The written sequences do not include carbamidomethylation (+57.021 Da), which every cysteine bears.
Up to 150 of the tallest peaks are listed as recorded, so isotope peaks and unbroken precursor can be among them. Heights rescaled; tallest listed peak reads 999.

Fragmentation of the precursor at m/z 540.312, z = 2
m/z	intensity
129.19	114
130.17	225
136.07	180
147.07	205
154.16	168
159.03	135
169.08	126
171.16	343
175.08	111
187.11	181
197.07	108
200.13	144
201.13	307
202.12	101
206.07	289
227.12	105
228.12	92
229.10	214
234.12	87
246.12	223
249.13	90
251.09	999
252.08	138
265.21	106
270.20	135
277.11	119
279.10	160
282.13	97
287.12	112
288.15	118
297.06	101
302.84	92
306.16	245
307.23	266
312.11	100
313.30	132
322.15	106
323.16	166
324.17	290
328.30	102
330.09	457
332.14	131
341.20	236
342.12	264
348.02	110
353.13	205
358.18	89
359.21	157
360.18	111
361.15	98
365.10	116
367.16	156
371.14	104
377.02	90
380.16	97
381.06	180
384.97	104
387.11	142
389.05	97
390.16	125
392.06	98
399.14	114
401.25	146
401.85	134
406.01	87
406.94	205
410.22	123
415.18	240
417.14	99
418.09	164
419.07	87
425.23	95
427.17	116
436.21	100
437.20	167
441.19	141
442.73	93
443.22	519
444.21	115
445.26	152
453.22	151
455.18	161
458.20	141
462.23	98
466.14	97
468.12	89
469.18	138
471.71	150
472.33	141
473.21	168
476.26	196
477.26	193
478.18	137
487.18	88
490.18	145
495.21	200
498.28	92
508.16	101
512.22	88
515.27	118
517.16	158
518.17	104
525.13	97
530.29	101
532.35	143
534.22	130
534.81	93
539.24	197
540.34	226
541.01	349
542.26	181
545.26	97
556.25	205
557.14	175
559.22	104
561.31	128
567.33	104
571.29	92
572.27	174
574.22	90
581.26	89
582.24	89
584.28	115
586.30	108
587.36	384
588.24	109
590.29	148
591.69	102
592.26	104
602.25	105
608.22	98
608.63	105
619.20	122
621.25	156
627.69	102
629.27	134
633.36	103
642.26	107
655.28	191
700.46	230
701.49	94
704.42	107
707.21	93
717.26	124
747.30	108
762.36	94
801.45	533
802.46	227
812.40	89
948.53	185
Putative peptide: MFTIDIIVK, near certain, 99%
Theoretical neutral mass: 1078.6097 Da
Matched intensity: 18%
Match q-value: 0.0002
Organism: Trichodesmium erythraeum
Order taken from the database: none
Annotation: 147.07 y1, 246.12 y2, 359.21 y3, 472.33 y4, 587.36 y5, 700.46 y6, 801.45 y7, 948.53 y8, 279.10 b2, 380.16 b3, 608.22 b5, 341.20 y3-H2O, 251.09 a2, 588.24 y5 isotope, 701.49 y6 isotope, 802.46 y7 isotope

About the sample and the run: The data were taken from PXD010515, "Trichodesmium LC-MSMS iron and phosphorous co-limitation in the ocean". Material from Trichodesmium erythraeum IMS101 was analysed. Experimental condition: strain: IMS101. Protease for the digest: trypsin. The mass spectrometer used for acquisition was Orbitrap Fusion. The fragment scans are low resolution (about ±0.5 m/z).